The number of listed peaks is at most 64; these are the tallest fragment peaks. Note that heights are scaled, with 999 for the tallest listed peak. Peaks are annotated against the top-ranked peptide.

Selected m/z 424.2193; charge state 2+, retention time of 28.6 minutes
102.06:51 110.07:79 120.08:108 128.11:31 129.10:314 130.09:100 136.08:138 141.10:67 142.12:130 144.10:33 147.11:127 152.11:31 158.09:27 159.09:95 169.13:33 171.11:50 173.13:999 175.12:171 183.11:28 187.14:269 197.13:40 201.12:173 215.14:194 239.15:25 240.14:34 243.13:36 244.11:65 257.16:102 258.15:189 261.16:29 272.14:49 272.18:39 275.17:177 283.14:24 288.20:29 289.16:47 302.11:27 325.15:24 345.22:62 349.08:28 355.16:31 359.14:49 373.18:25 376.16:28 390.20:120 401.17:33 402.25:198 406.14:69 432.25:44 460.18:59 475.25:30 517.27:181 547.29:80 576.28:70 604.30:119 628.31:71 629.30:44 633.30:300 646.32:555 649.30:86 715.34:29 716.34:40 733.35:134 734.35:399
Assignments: y1+ +K 147.11; y2+ +Q 275.17; y3+ +D 390.20; y4+ +W 576.28; y5+ +G 633.30; y6+ +T 734.35; b2+ +IT 215.14; y1-H2O+ 129.10; y1-NH3+ 130.09; y2-H2O+ 257.16; y2-NH3+ 258.15; y6-H2O+ 716.34; b2-H2O+ 197.13; a2+ 187.14; internal-GWD 359.14; internal-TGWD 460.18; Imm-W 159.09
Shortlist:
1. ITGWDQK (99%)
Modifications: none
Formula: C38H58N10O12
Precursor mass error: +0.6 ppm
Matched intensity: 37%
Bond coverage: 6 of 6
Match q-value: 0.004
Source protein: Nik-related protein kinase (Nrk, Q9R0G8)

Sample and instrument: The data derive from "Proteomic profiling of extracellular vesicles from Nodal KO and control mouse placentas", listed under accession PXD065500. This sample is of Mus musculus origin. Conditions of this sample: material: placental extracellular vesicles; time: embryonic day 10.5; extract: size exclusion chromatography EVs, gel band. For digestion, trypsin was used. These spectra were measured on Orbitrap Fusion.